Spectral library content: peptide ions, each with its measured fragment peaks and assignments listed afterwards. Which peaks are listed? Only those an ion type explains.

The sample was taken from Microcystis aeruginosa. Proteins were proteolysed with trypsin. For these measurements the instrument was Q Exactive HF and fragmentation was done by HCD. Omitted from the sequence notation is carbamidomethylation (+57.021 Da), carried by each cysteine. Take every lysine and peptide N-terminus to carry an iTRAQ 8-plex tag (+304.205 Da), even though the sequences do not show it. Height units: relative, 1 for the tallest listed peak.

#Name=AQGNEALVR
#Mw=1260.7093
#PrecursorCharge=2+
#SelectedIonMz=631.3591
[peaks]
112.087:0.117 [imm(R-NH3)]|158.092:0.167 [y1-NH3]|175.119:1.000 [y1]|257.160:0.131 [y2-NH3]|376.245:0.475 [b1]|
458.308:0.372 [y4]|504.302:0.144 [b2]|758.415:0.259 [y7]|804.411:0.141 [b5]|869.447:0.157 [y8-NH3]|
875.445:0.226 [b6]|886.474:0.271 [y8]|988.537:0.131 [b7]
//
Conf.: 99%

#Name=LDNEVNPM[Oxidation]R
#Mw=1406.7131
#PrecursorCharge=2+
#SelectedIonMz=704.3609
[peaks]
158.092:0.211 [y1-NH3]|175.119:0.633 [y1]|305.209:0.195 [tag ion]|355.208:0.146 [y3-CH4SO]|418.294:0.308 [b1]|
533.322:0.294 [b2]|568.321:0.136 [y5-CH4SO]|672.363:1.000 [precursor-CH4SO++]|776.408:0.347 [b4]|811.405:0.440 [y7-CH4SO]|
926.433:0.305 [y8-CH4SO]|989.511:0.154 [b6]
//
Conf.: 99%

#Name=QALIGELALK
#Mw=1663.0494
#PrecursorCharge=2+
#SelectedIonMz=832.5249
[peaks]
305.209:0.660 [tag ion]|433.267:0.542 [b1]|451.315:1.000 [y1]|504.304:0.372 [b2]|617.392:0.401 [b3]|
916.530:0.205 [b6]|1100.655:0.167 [b8]
//
Conf.: 99%

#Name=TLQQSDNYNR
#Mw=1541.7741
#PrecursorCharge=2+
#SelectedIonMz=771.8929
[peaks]
112.087:0.138 [imm(R-NH3)]|136.075:0.230 [imm(Y)]|158.092:0.159 [y1-NH3]|175.119:0.746 [y1]|272.133:0.158 [y2-NH3]|
406.258:0.339 [b1]|519.342:0.219 [b2]|549.238:0.148 [y4-NH3]|566.268:1.000 [y4]|647.404:0.204 [b3]|
762.889:0.183 [precursor-H2O++]|763.387:0.211 [precursor-NH3++]|768.327:0.197 [y6]|896.381:0.200 [y7]|1007.418:0.135 [y8-NH3]|
1024.443:0.246 [y8]|1137.525:0.376 [y9]
//
Conf.: 99%